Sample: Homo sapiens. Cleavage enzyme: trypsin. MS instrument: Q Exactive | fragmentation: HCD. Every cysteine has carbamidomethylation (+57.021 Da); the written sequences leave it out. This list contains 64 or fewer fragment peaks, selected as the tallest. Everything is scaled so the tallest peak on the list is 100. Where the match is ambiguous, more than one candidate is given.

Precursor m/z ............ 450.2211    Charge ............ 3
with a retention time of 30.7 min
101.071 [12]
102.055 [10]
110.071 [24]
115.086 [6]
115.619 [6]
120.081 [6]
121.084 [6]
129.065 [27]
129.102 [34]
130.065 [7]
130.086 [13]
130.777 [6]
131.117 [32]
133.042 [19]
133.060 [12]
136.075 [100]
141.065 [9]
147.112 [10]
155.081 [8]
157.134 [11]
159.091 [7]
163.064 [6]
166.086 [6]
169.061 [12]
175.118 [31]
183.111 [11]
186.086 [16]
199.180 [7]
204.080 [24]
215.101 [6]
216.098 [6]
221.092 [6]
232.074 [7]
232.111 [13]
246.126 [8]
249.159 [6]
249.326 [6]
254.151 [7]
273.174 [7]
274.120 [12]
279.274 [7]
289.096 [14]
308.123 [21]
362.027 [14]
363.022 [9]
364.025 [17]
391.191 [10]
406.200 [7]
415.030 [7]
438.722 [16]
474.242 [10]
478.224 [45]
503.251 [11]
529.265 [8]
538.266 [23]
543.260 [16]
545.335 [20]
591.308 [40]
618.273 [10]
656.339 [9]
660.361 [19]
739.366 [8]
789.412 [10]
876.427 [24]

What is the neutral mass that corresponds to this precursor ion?
1347.641 Da, the result of (m/z minus 1.00728) times 3.

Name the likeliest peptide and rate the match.
LCAGASEDIREK (confidence 0.99)

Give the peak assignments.
102.055 [imm E], 129.102 [y1-H2O], 130.065 [y2-NH3 2+], 130.086 [y1-NH3], 133.042 [imm C(cam)], 147.112 [y1], 246.126 [a2], 273.174 [y4 2+], 274.120 [b2], 438.722 [y7 2+], 474.242 [y8 2+], 529.265 [y10-H2O 2+], 538.266 [y10 2+], 545.335 [y4], 618.273 [y11 2+], 660.361 [y5], 789.412 [y6], 876.427 [y7]

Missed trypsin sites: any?
The enzyme failed to cut after R10, giving a count of 1.

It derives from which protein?
Unconventional myosin-VI (MYO6, Q9UM54), residues 251 to 262.

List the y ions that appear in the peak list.
y1, y4, y5, y6, y7, y8, y10 and y11.